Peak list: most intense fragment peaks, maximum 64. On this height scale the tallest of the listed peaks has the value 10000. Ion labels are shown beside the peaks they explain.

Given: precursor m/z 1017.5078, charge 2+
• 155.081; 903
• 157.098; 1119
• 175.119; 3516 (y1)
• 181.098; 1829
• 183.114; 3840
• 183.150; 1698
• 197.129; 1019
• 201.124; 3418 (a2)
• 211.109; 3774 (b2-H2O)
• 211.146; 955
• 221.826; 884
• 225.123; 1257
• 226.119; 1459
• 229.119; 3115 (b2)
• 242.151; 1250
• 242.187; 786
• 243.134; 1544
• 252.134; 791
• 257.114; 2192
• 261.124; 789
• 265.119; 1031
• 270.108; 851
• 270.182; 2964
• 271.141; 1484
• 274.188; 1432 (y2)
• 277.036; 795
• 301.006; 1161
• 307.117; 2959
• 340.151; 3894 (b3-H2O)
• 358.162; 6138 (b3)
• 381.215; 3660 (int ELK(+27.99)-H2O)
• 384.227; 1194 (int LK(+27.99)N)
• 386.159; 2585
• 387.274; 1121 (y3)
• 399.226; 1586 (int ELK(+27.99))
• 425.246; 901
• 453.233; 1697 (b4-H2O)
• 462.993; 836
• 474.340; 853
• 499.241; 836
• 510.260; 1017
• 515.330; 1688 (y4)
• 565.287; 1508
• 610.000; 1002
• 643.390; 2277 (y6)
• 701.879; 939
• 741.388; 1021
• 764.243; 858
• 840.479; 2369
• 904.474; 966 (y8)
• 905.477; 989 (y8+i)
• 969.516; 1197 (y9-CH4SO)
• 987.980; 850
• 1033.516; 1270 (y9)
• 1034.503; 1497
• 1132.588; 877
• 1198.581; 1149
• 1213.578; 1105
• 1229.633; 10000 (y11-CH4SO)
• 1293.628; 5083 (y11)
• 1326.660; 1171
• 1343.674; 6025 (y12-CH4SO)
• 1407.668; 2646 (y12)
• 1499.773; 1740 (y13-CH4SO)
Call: EVELK(+27.99)NPYENM(+15.99)GAQLVR
Match probability: 0.90
Competing matches: nothing close
Calculated monoisotopic mass: 2032.9888 Da; Precursor error: +6.0 ppm; Cleavages seen: 11 of 16; Source protein: Chaperonin GroEL (groEL, A0A0K2G9S5); Protein's organism: Nitrospira moscoviensis; Residues the ladder does not order: E1-V2, L4-K5, P7-Y8, N10-M11, G12-A13

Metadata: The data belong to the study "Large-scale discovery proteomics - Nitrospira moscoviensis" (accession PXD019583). The sample is from Nitrospira moscoviensis. Sample details: strain: M-1; genome: NZ_CP011801.1; material: cells; medium: NOB mineral salts medium with nitrite; setting: membrane bioreactor, steady state; extract: membrane protein fraction (DDM solubilised). Proteins were proteolysed with trypsin. The peptides were measured on Q Exactive.